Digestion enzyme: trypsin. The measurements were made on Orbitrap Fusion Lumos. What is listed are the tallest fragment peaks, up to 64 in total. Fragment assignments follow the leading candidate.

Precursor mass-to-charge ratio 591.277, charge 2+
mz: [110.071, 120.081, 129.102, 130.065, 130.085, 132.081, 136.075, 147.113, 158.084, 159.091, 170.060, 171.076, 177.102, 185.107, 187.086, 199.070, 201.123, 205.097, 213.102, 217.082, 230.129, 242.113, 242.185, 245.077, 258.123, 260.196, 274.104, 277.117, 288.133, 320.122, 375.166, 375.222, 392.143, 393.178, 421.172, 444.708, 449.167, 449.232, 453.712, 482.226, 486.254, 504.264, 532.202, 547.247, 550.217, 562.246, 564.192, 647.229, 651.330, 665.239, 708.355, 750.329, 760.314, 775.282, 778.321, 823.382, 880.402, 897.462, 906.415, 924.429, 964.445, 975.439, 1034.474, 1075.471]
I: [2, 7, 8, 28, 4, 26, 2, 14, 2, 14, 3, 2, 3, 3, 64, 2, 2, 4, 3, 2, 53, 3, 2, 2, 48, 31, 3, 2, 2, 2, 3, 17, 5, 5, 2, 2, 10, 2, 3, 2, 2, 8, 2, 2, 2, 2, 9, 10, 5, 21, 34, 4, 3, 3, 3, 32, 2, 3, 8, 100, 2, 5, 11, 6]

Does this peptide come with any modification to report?
Modifications to report: none.

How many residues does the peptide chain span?
Its length is 10 residues.

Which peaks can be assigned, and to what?
147.113 (y1 +K); 260.196 (y2 +I); 375.222 (y3 +D); 504.264 (y4 +E); 651.330 (y5 +F); 708.355 (y6 +G); 823.382 (y7 +D); 924.429 (y8 +T); 258.123 (b2 +AW); 129.102 (y1-H2O); 130.085 (y1-NH3); 242.185 (y2-H2O); 486.254 (y4-H2O); 906.415 (y8-H2O); 453.712 (y8-H2O++); 547.247 (y9-NH3++); 230.129 (a2); 177.102 (int. GF-CO); 199.070 (int. TD-H2O); 205.097 (int. GF); 217.082 (int. TD); 245.077 (int. ED); 274.104 (int. TDG); 277.117 (int. FE); 288.133 (int. WT); 320.122 (int. DGF); 392.143 (int. FED); 421.172 (int. TDGF); 449.167 (int. DGFE); 120.081 (imm F); 159.091 (imm W)

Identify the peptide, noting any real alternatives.
1. AWTDGFEDIK (99%)

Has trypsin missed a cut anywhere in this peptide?
Zero.

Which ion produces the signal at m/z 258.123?
Assignment for m/z 258.123: b2, i.e. the first 2 residues (AW), charge 1+.

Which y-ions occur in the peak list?
y1, y2, y3, y4, y5, y6, y7 and y8.

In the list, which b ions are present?
b2.